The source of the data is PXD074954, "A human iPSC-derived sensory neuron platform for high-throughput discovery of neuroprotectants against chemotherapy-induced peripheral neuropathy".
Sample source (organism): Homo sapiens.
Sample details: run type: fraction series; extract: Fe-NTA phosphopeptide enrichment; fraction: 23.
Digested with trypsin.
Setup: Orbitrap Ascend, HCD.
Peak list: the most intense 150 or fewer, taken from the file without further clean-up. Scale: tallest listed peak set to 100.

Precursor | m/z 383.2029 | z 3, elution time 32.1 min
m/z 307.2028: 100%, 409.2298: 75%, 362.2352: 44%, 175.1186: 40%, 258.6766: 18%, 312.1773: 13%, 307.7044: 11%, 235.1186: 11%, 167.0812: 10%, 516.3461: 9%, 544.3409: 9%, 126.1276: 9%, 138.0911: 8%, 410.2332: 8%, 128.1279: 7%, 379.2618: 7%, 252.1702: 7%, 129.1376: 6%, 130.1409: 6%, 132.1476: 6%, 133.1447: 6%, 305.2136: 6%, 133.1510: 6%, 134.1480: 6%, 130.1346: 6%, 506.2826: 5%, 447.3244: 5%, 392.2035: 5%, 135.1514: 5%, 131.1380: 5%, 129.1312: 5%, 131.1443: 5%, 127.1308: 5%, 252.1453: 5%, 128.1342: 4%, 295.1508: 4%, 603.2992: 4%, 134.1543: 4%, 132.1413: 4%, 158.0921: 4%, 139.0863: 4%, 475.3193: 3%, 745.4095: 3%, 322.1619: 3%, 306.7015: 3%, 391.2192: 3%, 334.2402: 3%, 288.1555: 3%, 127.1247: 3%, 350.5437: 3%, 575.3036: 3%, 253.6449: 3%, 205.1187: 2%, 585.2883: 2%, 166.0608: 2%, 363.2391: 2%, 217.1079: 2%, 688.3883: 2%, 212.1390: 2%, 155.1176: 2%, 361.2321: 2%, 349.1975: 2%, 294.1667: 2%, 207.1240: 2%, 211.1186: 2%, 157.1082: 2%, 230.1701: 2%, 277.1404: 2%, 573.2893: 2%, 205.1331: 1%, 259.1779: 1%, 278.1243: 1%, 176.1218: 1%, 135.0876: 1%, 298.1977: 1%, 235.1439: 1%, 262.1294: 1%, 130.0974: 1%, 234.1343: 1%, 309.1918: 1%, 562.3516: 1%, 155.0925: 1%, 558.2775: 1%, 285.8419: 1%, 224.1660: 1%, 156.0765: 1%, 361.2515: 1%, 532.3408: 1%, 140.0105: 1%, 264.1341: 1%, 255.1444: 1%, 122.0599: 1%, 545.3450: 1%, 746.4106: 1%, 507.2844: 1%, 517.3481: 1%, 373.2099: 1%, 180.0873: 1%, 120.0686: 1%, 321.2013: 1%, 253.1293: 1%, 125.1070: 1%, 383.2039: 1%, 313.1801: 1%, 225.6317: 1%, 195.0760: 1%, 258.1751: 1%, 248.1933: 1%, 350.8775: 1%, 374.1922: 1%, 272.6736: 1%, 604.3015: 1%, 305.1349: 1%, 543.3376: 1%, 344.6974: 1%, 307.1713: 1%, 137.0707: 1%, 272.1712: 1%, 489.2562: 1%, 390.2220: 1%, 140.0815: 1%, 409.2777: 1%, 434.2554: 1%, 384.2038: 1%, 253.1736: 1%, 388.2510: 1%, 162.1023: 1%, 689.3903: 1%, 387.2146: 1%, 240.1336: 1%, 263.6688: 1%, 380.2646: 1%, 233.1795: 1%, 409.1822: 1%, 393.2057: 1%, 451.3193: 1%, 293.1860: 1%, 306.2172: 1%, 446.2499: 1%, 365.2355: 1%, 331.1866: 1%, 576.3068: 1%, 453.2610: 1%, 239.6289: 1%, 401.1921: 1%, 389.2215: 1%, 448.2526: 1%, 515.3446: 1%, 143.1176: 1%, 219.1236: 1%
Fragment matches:
ion	m/z
y1	175.1186
y2	312.1773
y3	409.2298
y3²⁺	205.1187
y4	506.2826
y4²⁺	253.6449
b1	362.2352
b2	475.3193
y1-H2O	157.1082
y1-NH3	158.0921
y2-H2O	294.1667
y2-NH3	295.1508
y3-H2O	391.2192
y3-NH3	392.2035
y4-NH3	489.2562
y5-H3PO4	575.3036
y5-H3PO4²⁺	288.1555
y6-H3PO4	688.3883
y6-H3PO4²⁺	344.6974
b3-H3PO4	544.3409
a1	334.2402
a2	447.3244
prec-H3PO4³⁺	350.5437
prec³⁺	383.2039
internal-PH-CO	207.1240
internal-PH	235.1186
cleaved tag	305.2136
reporter	126.1276
reporter	127.1247
reporter	127.1308
reporter	128.1279
reporter	128.1342
reporter	129.1312
reporter	129.1376
reporter	130.1346
reporter	130.1409
reporter	131.1380
reporter	131.1443
reporter	132.1413
reporter	132.1476
reporter	133.1447
reporter	133.1510
reporter	134.1480
reporter	134.1543
reporter	135.1514
y1 iso1	176.1218
cleaved tag iso1	306.2172
y2 iso1	313.1801
prec-H3PO4³⁺ iso1	350.8775
b1 iso1	363.2391
y3-NH3 iso1	393.2057
y3 iso1	410.2332
y4 iso1	507.2844
b3-H3PO4 iso1	545.3450
y5-H3PO4 iso1	576.3068
y6-H3PO4 iso1	689.3903
Candidates, best first:
1. (+304.21)-GIS(+79.97)PPHR | 99%
Elemental formula: C41[13C]7H80N13[15N]2O15P; Calculated monoisotopic mass: 1146.5871 Da; Precursor mass error: -0.2 ppm; Matched intensity: 58%; Residues whose order the peaks leave open: none